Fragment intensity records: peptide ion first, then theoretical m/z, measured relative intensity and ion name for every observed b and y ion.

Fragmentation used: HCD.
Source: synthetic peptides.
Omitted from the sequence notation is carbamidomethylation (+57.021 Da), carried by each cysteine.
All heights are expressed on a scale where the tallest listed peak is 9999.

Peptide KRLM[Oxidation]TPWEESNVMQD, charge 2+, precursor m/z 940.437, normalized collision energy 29
<peaks>
(262.103 6523) [y2]
(285.203 870) [b2]
(393.144 5234) [y3]
(594.298 1103) [b9^2+]
(637.814 1423) [b10^2+]
(646.370 2082) [b5]
(694.835 9057) [b11^2+]
(744.369 9999) [b12^2+]
(809.889 5761) [b13^2+]
(873.919 5151) [b14^2+]
(876.390 1175) [y14^2+]
(929.503 1390) [b7]
(1058.545 2085) [b8]
(1187.588 2226) [b9]
(1388.663 1224) [b11]
(1487.731 1369) [b12]
</peaks>

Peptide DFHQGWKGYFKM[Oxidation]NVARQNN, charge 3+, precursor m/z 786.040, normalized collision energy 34
<peaks>
(133.061 3444) [y1]
(263.103 843) [b2]
(400.162 9999) [b3]
(528.220 3315) [b4]
(531.263 1802) [y4]
(545.775 835) [y9^2+]
(602.300 6147) [y5]
(697.836 1338) [b11^2+]
(701.369 2824) [y6]
(729.351 1539) [y12^2+]
(771.321 1462) [b6]
(815.412 5717) [y7]
(914.949 956) [y15^2+]
(962.447 2954) [y8]
(978.979 717) [y16^2+]
(1266.569 788) [b10]
</peaks>

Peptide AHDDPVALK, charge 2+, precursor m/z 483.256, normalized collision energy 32
<peaks>
(147.113 4758) [y1]
(209.103 9999) [b2]
(260.197 2837) [y2]
(268.609 88) [b5^2+]
(318.143 430) [b6^2+]
(324.130 1532) [b3]
(331.234 2986) [y3]
(353.661 267) [b7^2+]
(430.302 233) [y4]
(439.157 4428) [b4]
(447.738 8339) [y8^2+]
(527.355 6620) [y5]
(536.210 1454) [b5]
(635.278 3244) [b6]
(642.382 1166) [y6]
(706.315 3581) [b7]
(757.409 4980) [y7]
(819.400 663) [b8]
(894.468 211) [y8]
</peaks>

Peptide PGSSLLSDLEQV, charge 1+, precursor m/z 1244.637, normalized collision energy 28
<peaks>
(329.146 1351) [b4]
(442.230 3567) [b5]
(555.314 4741) [b6]
(642.346 2428) [b7]
(757.373 9999) [b8]
(803.415 2092) [y7]
(870.457 4921) [b9]
(999.499 9979) [b10]
(1127.558 6923) [b11]
</peaks>